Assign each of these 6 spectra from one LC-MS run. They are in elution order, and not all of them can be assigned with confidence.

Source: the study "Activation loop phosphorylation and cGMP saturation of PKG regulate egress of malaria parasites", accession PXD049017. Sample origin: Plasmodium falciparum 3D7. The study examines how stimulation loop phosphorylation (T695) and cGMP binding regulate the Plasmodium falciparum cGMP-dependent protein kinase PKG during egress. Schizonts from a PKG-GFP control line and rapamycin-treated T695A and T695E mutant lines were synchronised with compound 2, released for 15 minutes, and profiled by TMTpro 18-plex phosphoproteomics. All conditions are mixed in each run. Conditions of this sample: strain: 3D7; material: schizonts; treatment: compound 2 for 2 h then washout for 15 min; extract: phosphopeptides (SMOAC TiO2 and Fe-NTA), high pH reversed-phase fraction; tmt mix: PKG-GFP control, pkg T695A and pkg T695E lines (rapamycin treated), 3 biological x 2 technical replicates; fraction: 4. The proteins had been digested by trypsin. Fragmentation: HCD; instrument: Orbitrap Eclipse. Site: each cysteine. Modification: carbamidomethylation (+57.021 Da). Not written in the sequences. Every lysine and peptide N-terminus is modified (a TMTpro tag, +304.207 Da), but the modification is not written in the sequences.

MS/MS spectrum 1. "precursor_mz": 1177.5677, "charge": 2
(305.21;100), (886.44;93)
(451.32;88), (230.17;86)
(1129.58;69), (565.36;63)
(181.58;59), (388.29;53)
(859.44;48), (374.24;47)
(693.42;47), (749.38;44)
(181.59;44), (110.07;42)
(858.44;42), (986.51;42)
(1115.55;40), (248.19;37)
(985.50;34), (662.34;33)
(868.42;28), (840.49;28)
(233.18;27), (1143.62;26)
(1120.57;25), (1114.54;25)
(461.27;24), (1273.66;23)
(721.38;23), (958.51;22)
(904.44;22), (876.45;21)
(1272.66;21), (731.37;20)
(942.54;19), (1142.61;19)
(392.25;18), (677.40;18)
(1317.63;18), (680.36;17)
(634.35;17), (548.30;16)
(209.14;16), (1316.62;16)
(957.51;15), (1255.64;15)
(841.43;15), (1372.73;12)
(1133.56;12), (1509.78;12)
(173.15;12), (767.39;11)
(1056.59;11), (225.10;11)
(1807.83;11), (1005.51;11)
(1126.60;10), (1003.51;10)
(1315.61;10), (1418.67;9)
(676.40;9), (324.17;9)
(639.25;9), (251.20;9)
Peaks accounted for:
ion	m/z
y1	451.32
y2	565.36
y3	693.42
y4	840.49
b1	392.25
b4	680.36
b5	767.39
b6	904.44
b7	1003.51
y3-NH3	676.40
b2-H2O	461.27
b3-H2O	548.30
b4-H2O	662.34
b5-H2O	749.38
b6-H2O	886.44
b7-H2O	985.50
b8-H2O	1114.54
b10-H3PO4	1315.61
a6	876.45
int SHV	324.17
imm. H	110.07
whole tag	305.21
b7-H2O isotope	986.51
Proposed peptide: SSSNSHVES(+79.97)NTFQNK, 0.75 / SSSNSHVESNT(+79.97)FQNK, 0.15 / SSSNS(+79.97)HVESNTFQNK, 0.05

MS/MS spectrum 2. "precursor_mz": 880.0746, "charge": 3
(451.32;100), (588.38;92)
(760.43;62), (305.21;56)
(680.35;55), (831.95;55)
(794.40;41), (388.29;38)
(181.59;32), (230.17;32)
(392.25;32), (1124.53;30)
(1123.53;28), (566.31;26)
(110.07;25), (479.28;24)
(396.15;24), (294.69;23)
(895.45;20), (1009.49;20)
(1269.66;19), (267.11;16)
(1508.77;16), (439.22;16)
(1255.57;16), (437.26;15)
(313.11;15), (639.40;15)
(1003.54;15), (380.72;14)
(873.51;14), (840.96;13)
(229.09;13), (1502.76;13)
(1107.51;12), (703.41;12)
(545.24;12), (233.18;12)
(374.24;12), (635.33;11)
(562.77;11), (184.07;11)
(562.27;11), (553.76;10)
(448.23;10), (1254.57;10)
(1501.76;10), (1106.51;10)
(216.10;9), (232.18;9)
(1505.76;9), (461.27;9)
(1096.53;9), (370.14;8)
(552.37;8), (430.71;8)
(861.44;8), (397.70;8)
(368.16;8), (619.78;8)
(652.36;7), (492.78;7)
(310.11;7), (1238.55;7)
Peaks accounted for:
ion	m/z
y1	451.32
y2	588.38
y2(2+)	294.69
y3	703.41
y4	760.43
y4(2+)	380.72
y5	873.51
y5(2+)	437.26
b1	392.25
b2	479.28
b3	566.31
b4	680.35
b5	794.40
b6	895.45
b7	1009.49
b8	1123.53
b9	1254.57
y6-H2O(2+)	492.78
b2-H2O	461.27
b8-NH3	1106.51
a4	652.36
int NT	216.10
int NN	229.09
int GDH	310.11
imm. H	110.07
whole tag	305.21
b8-NH3 isotope	1107.51
b8 isotope	1124.53
Proposed peptide: SSSNNTNNMTS(+79.97)NEIGDHK, 0.65 / SSSNNTNNMT(+79.97)SNEIGDHK, 0.30

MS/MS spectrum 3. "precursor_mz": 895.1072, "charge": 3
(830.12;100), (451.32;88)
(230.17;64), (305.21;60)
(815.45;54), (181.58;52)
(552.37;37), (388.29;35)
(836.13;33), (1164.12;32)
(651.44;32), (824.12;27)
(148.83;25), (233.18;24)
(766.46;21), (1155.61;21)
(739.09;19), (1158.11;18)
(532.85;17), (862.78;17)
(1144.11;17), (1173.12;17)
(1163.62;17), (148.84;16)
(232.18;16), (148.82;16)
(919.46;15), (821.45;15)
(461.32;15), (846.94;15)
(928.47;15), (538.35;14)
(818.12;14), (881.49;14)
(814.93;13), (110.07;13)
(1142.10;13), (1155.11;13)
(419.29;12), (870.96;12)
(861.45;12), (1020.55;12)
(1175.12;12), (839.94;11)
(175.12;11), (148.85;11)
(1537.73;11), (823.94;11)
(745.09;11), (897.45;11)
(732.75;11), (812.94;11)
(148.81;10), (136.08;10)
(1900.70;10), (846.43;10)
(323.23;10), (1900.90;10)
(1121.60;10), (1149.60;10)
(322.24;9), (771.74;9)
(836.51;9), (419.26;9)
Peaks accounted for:
ion	m/z
y1	451.32
y2	552.37
y3	651.44
y4	766.46
y5	881.49
b1	461.32
whole tag	305.21
Proposed peptide: RKTS(+79.97)TES(+79.97)EDDDVTK, 0.25 / RKTST(+79.97)ES(+79.97)EDDDVTK, 0.15 / RKTS(+79.97)T(+79.97)ESEDDDVTK, 0.15 / RKT(+79.97)S(+79.97)TESEDDDVTK, 0.15 / none of these, 0.30

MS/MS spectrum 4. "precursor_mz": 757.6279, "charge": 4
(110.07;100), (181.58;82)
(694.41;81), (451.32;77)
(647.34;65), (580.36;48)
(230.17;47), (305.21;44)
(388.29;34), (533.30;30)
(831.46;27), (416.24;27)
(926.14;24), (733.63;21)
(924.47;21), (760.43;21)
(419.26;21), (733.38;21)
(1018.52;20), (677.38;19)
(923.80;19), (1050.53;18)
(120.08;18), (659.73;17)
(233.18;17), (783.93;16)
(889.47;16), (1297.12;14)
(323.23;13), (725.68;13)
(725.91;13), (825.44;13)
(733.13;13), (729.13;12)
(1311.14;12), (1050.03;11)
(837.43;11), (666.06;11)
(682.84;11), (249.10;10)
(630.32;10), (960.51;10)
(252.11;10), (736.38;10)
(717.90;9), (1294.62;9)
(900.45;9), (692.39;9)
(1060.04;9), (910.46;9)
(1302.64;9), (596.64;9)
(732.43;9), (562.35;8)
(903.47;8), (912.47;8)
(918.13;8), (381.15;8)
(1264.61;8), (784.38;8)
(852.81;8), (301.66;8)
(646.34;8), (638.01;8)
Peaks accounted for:
ion	m/z
y1	451.32
y2	580.36
y3	694.41
y4	831.46
y4(2+)	416.24
y5	960.51
b1	419.26
b2	533.30
b3	647.34
b4	760.43
b5	889.47
b6	1018.52
b7(2+)	725.91
y2-H2O	562.35
y3-NH3	677.38
y9-H3PO4(2+)	682.84
b3-NH3	630.32
b13-H3PO4(2+)	1050.03
a4	732.43
prec-H3PO4(4+)	733.13
int HN	252.11
int EHN	381.15
imm. H	110.07
imm. F	120.08
whole tag	305.21
prec-H3PO4(4+) isotope	733.38
prec-H3PO4(4+) 2nd isotope	733.63
b13-H3PO4(2+) isotope	1050.53
Proposed peptide: NNNIEEKDTS(+79.97)SFEHNEK, 0.45 / NNNIEEKDTSS(+79.97)FEHNEK, 0.30 / NNNIEEKDT(+79.97)SSFEHNEK, 0.25

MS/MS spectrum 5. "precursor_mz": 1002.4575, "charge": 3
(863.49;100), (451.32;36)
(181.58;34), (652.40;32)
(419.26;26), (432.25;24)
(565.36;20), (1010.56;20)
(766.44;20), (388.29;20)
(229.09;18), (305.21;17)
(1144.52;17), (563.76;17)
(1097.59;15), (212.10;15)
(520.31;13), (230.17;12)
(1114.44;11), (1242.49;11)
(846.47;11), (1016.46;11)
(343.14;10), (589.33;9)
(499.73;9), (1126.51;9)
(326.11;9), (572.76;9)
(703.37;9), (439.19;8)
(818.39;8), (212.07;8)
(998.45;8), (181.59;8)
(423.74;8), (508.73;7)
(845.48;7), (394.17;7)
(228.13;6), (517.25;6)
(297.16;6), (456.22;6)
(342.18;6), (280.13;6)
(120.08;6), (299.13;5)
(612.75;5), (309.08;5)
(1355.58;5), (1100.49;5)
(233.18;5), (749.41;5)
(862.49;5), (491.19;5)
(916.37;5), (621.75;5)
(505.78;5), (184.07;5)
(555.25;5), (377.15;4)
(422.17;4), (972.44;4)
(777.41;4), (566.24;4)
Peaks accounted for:
ion	m/z
y1	451.32
y2	565.36
y3	652.40
y4	766.44
y5	863.49
y5(2+)	432.25
y6	1010.56
y6(2+)	505.78
y7	1097.59
b1	419.26
b2	520.31
b5	916.37
y4-NH3	749.41
y5-H2O	845.48
y5-NH3	846.47
y5-NH3(2+)	423.74
b3-H3PO4	589.33
b4-H3PO4	703.37
b5-H3PO4	818.39
b7-H3PO4	1114.44
b8-H3PO4	1242.49
b9-H3PO4	1355.58
int PN	212.10
int IN	228.13
int NN	229.09
int PNS	299.13
int INN	342.18
int NNN	343.14
int INNN	456.22
imm. F	120.08
whole tag	305.21
Proposed peptide: NTS(+79.97)NDS(+79.97)EQINNNLSFPNSNK, 0.98
Mass error: +1.5 ppm
Intensity explained: 64%
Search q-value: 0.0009

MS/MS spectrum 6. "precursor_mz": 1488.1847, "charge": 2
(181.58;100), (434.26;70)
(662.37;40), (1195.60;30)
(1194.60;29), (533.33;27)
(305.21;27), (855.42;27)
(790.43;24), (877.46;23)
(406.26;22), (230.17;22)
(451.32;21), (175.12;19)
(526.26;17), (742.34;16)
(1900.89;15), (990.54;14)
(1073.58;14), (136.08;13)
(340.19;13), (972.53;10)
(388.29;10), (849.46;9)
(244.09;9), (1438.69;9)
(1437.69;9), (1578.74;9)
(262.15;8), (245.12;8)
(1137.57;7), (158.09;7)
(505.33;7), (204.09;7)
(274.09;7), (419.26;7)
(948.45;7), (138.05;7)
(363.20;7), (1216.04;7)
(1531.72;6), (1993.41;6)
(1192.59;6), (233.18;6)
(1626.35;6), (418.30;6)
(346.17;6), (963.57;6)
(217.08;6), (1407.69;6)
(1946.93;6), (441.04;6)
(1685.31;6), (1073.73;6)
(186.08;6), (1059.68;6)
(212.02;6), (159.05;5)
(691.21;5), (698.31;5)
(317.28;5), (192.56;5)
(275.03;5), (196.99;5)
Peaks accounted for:
ion	m/z
y1	175.12
y2	262.15
y3	363.20
y4	526.26
y6	742.34
y7	855.42
y10	1194.60
y12	1437.69
b1	434.26
b2	533.33
b3	662.37
b4	790.43
b5	877.46
b6	990.54
b7	1137.57
y1-NH3	158.09
y2-NH3	245.12
y3-NH3	346.17
b6-H2O	972.53
b7-CH4SO	1073.58
a1	406.26
a2	505.33
a5	849.46
int SE	217.08
int NE	244.09
int EPL	340.19
imm. Y	136.08
whole tag	305.21
y10 isotope	1195.60
y12 isotope	1438.69
Proposed peptide: EVEQSLM(+15.99)YAS(+79.97)NEPLELSEYTSR, 0.85 / EVEQSLM(+15.99)Y(+79.97)ASNEPLELSEYTSR, 0.15
Mass error: +2.3 ppm
Intensity explained: 61%